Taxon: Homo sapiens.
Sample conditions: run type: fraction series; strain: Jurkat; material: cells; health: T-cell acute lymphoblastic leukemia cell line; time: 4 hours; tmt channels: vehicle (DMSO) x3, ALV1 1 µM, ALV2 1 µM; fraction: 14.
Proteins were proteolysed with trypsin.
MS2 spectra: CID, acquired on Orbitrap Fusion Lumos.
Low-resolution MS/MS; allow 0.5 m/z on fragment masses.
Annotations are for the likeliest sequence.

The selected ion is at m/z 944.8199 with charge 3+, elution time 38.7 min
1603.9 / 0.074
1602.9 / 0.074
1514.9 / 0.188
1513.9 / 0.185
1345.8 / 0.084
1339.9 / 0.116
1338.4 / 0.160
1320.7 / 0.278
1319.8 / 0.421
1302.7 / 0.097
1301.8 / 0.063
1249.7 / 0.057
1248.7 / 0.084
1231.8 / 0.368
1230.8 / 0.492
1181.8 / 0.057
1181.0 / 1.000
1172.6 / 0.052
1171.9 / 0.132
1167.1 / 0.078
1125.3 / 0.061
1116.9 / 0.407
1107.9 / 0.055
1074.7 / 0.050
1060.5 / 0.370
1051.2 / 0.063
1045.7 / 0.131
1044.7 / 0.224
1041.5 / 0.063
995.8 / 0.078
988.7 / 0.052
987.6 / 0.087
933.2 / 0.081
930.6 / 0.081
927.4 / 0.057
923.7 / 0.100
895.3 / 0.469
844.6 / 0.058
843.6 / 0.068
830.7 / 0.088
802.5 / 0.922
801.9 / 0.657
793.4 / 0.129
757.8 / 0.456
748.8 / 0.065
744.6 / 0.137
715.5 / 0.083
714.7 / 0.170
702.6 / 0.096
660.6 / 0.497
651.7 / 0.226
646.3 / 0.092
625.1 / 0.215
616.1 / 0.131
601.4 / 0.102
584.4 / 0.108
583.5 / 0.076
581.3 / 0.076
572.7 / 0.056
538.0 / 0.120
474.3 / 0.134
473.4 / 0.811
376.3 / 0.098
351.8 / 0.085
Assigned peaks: 351.8: b2^2, 376.3: y1, 473.4: y2, 474.3: y2 13C, 538.0: b5^2, 581.3: b6^2, 583.5: y3-H2O, 584.4: y3-NH3, 601.4: y3, 616.1: y10^2, 625.1: b7^2, 660.6: b8^2, 702.6: b2, 714.7: y4, 715.5: y4 13C, 744.6: b10^2, 757.8: y13^2, 801.9: b11^2, 830.7: b12^2, 843.6: y5, 895.3: b13^2, 923.7: b14^2, 930.6: y6, 987.6: y7, 988.7: y7 13C, 995.8: b16^2, 1044.7: y8, 1045.7: y8 13C, 1051.2: b17-H2O^2, 1060.5: b17^2, 1074.7: b5, 1116.9: b18^2, 1181.0: b19^2, 1230.8: y10, 1231.8: y10 13C, 1248.7: b7, 1249.7: b7 13C, 1301.8: b8-H2O, 1302.7: b8-NH3, 1319.8: b8, 1320.7: b8 13C, 1345.8: y11, 1513.9: y13, 1514.9: y13 13C, 1602.9: b11, 1603.9: b11 13C
What it could be:
1. (+229.16)-K(+229.16)DENESSAPADGEGGSELQPK(+229.16) (99%)
Chemical formula: C110[13C]12H197N28[15N]3O45; Calculated mass: 2831.4393 Da; Precursor mass error: -0.5 ppm; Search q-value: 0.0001; Protein match: Telomeric repeat-binding factor 2 (TERF2, Q15554); Residues: 375-395; Organism: Homo sapiens; Neutral mass: 2831.438 Da; Residues the ladder does not order: K1-D2, E3-E5, P9-A10